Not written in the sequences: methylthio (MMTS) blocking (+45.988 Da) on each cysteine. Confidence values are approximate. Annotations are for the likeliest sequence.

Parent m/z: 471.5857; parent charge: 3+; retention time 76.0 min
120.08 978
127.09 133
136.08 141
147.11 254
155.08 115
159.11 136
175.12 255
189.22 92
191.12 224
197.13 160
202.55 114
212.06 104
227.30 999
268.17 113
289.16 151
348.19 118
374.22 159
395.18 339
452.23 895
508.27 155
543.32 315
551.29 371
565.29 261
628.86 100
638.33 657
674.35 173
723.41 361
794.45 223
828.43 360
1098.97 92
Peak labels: 175.12 [y1], 289.16 [y2], 452.23 [y3], 551.29 [y4], 638.33 [y5], 395.18 [b3], 508.27 [b4], 565.29 [b5], 268.17 [internal-IGP], 674.35 [internal-PLSVYN], 136.08 [imm(Y)]
Match: AWHIGPLSVYNR
How sure: secure
Calculated mass: 1411.7361 Da | Precursor neutral mass: 1411.735 Da | Order taken from the database: A1-H3, P6-L7

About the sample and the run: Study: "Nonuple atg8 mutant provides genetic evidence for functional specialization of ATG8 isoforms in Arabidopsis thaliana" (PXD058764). Sample origin: Arabidopsis thaliana. Experimental condition: strain: Col-0; material: seedlings, 7-day-old; extract: streptavidin pull-down of biotinylated proteins, on-bead trypsin digest. The protease used was trypsin. Spectra were acquired by HCD fragmentation; the instrument was Orbitrap Exploris 480.